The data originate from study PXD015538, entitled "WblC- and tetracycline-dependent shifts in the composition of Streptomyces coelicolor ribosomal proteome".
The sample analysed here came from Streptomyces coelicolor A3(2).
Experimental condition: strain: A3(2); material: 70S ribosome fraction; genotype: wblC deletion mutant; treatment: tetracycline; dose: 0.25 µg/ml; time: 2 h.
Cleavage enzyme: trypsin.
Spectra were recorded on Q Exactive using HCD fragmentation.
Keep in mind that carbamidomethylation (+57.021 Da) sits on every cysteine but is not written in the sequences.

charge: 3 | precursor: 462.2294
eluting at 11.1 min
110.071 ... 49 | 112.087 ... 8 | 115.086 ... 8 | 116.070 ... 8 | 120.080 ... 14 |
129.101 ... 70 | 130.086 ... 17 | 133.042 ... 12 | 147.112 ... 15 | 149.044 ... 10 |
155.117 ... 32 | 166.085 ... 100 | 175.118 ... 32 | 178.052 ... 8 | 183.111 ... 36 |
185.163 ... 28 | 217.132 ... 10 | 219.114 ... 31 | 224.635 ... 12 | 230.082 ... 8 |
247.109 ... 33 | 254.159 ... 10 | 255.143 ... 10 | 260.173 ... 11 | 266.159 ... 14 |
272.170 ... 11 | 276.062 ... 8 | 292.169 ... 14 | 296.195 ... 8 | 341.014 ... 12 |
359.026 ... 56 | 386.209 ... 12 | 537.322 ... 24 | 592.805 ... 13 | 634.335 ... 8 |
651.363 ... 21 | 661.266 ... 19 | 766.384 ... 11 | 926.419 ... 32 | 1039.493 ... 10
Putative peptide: VM(ox)VICDNPRHK, high
Modified residues: oxidation on M2; Mass error: -6.3 ppm; Share of listed intensity explained: 46%; Bonds covered: 7 of 10; Source protein: Large ribosomal subunit protein bL36A (rpmJ1, P66301); Measured neutral mass: 1383.666 Da; Stretches of unproven order: V1-M2, P8-H10
Identified fragments:
y1 147.112
y4 537.322
y5 651.363
y6 766.384
y7 926.419
y8 1039.493
b2 247.109
y1-H2O 129.101
y1-NH3 130.086
y2-H2O 266.159
y5-NH3 634.335
b2-CH4SO 183.111
a2 219.114
Imm-H 110.071
Imm-R-NH3 112.087
Imm-C(cam) 133.042